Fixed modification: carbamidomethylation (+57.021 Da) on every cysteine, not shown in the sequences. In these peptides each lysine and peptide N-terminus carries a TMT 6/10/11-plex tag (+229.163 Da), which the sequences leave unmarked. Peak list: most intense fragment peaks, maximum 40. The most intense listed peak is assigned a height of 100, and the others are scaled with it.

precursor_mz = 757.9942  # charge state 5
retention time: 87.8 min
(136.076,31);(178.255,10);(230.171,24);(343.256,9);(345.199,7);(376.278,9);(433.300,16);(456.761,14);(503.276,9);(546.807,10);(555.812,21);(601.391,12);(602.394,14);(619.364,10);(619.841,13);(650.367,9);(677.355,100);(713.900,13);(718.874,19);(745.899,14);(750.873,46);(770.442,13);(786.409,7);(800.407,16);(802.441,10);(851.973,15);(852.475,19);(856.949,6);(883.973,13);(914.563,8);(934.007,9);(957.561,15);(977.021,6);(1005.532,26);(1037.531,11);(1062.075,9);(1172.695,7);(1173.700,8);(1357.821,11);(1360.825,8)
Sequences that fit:
1. DGRPVASPTQDM[Oxidation]VLGSYYLTM[Oxidation]ERPGALGEGK - 99%
Calculated mass: 3784.9170 Da | Share of listed intensity explained: 75% | Backbone bonds with an ion: 15 of 30 | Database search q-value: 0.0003 | Source protein: DNA-directed RNA polymerase subunit beta' (rpoC, Q250N9) | Residues: 490-520 | Observed mass: 3784.935 Da | Order taken from the database: G2-S7, P8-T9, G15-Y17, T20-R23, P24-L27, G28-E29
Annotation:
  136.076 Y immonium
  230.171 tag ion
  345.199 b1
  376.278 y1
  433.300 y2
  456.761 b7^2
  546.807 b9-18^2
  555.812 b9^2
  619.364 y4
  619.841 b10^2
  677.355 b11^2
  713.900 y12-64^2
  745.899 y12^2
  750.873 b12^2
  770.442 y13-64^2
  800.407 b13^2
  802.441 y13^2
  851.973 y14-64^2
  852.475 y14-64^2 iso1
  856.949 b14^2
  883.973 y14^2
  957.561 y8
  1005.532 y17-64^2
  1037.531 y17^2

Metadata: Species sampled: Desulfitobacterium hafniense DCB-2. The sample: strain: DCB-2; material: cells; extract: OFF-Gel peptide fraction; fraction: 03. Protease: trypsin. Acquisition details: instrument Orbitrap Fusion Lumos, fragmentation HCD.